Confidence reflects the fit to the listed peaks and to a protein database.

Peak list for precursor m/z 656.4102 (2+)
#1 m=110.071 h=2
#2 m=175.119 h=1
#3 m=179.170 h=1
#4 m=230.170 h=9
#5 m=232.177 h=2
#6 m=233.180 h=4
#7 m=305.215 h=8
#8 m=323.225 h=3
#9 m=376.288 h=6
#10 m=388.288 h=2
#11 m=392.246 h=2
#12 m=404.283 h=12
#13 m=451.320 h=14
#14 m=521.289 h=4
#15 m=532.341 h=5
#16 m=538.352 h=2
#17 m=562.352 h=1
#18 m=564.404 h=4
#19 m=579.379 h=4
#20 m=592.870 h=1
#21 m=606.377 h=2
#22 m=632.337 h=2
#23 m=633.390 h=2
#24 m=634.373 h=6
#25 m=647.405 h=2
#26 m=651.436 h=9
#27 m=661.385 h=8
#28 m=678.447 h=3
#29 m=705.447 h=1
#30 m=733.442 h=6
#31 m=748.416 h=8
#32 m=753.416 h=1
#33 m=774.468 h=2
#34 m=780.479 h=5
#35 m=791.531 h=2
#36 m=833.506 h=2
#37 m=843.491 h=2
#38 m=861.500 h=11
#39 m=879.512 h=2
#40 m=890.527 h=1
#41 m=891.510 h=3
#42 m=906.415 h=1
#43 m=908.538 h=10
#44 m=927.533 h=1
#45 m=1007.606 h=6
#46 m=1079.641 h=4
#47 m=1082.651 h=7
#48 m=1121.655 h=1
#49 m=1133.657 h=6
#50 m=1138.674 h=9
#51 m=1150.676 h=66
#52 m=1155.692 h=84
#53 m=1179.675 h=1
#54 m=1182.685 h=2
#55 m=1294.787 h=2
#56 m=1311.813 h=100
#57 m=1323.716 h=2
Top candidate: (tmtpro)-SELVAGK(tmtpro)
Confidence in the match: 0.75
Precursor neutral mass: 1310.806 Da
Peak labels:
#1 m=110.071 h=2 = ?
#2 m=175.119 h=1 = ?
#3 m=179.170 h=1 = ?
#4 m=230.170 h=9 = ?
#5 m=232.177 h=2 = ?
#6 m=233.180 h=4 = ?
#7 m=305.215 h=8 = tag ion
#8 m=323.225 h=3 = ?
#9 m=376.288 h=6 = ?
#10 m=388.288 h=2 = ?
#11 m=392.246 h=2 = b1
#12 m=404.283 h=12 = ?
#13 m=451.320 h=14 = y1
#14 m=521.289 h=4 = b2
#15 m=532.341 h=5 = ?
#16 m=538.352 h=2 = ?
#17 m=562.352 h=1 = y3-17
#18 m=564.404 h=4 = ?
#19 m=579.379 h=4 = y3
#20 m=592.870 h=1 = ?
#21 m=606.377 h=2 = a3
#22 m=632.337 h=2 = ?
#23 m=633.390 h=2 = ?
#24 m=634.373 h=6 = b3
#25 m=647.405 h=2 = p-18^2+
#26 m=651.436 h=9 = ?
#27 m=661.385 h=8 = ?
#28 m=678.447 h=3 = y4
#29 m=705.447 h=1 = a4
#30 m=733.442 h=6 = b4
#31 m=748.416 h=8 = ?
#32 m=753.416 h=1 = ?
#33 m=774.468 h=2 = ?
#34 m=780.479 h=5 = ?
#35 m=791.531 h=2 = y5
#36 m=833.506 h=2 = a6
#37 m=843.491 h=2 = b6-18
#38 m=861.500 h=11 = b6
#39 m=879.512 h=2 = ?
#40 m=890.527 h=1 = ?
#41 m=891.510 h=3 = ?
#42 m=906.415 h=1 = ?
#43 m=908.538 h=10 = ?
#44 m=927.533 h=1 = ?
#45 m=1007.606 h=6 = ?
#46 m=1079.641 h=4 = ?
#47 m=1082.651 h=7 = ?
#48 m=1121.655 h=1 = ?
#49 m=1133.657 h=6 = ?
#50 m=1138.674 h=9 = ?
#51 m=1150.676 h=66 = ?
#52 m=1155.692 h=84 = ?
#53 m=1179.675 h=1 = ?
#54 m=1182.685 h=2 = ?
#55 m=1294.787 h=2 = ?
#56 m=1311.813 h=100 = p
#57 m=1323.716 h=2 = ?

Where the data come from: Species sampled: Rattus norvegicus. Recorded for this sample: material: hippocampus; time: young adult (8 weeks old at start); tmt mix: ethanol gavage and water gavage rats; fraction: 4. Cleaved with trypsin. Tandem mass spectra were obtained on Q Exactive HF.